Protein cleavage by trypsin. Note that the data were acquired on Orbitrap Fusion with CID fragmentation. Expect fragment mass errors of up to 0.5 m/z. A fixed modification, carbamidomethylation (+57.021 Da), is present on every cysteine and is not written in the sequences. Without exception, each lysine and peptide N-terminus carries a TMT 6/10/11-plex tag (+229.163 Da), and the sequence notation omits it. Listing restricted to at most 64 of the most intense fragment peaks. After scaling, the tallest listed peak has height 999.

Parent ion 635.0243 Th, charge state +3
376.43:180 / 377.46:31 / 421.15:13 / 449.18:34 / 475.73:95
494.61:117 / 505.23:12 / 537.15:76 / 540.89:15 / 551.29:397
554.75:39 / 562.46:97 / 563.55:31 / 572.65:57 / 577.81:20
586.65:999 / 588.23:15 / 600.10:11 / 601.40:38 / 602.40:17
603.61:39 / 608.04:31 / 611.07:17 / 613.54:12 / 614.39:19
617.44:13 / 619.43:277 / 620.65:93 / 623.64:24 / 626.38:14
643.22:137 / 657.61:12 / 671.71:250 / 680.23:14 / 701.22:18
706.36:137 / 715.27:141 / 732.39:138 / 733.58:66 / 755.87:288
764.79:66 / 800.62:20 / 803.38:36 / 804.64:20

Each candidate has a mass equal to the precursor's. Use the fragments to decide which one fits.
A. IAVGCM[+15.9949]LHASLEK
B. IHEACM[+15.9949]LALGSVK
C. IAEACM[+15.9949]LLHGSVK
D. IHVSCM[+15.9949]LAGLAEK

B
A count of matched b and y ions gives 5 for A, 14 for B, 9 for C and 5 for D.

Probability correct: 99%
Assigned peaks:
ion	m/z
y1	376.43
y3	562.46
y4	619.43
y5	732.39
y6	803.38
b6^2	494.61
b8^2	586.65
b9^2	643.22
b10^2	671.71
b11^2	715.27
b12^2	764.79
y4-H2O	601.40
y1+i	377.46
y3+i	563.55
y4-H2O+i	602.40
y5+i	733.58